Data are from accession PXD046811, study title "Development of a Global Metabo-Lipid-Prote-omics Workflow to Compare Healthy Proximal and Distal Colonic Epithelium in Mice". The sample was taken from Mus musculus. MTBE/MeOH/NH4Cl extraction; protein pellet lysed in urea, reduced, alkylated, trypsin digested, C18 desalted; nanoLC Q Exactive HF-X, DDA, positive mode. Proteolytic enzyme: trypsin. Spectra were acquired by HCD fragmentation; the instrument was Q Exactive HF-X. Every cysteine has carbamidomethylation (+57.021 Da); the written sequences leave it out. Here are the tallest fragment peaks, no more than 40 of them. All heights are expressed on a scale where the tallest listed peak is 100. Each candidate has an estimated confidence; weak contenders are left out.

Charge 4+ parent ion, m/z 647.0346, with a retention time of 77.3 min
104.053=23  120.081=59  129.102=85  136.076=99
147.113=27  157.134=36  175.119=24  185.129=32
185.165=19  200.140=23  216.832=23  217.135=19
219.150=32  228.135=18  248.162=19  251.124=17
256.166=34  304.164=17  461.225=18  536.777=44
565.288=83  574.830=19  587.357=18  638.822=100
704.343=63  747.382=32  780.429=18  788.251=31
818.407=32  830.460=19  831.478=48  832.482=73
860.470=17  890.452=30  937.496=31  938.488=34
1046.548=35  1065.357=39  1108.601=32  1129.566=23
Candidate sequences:
* DM[Oxidation]HGDSEYNIMFGPDICGPGTKK (fairly confident, 90%)
Calculated monoisotopic mass: 2584.1032 Da
Intensity explained: 54%
Cleavages seen: 10 of 22
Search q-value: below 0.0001
Neutral mass: 2584.109 Da
Annotated peaks:
  147.113 y1+
  587.357 y6+
  747.382 y7+
  860.470 y8+
  536.777 y10++
  1129.566 y11+
  565.288 y11++
  638.822 y12++
  704.343 y13++
  788.251 b7+
  1065.357 b9+
  129.102 y1-H2O+
  200.140 internal NI-CO
  228.135 internal NI
  104.053 immonium M
  120.081 immonium F
  136.076 immonium Y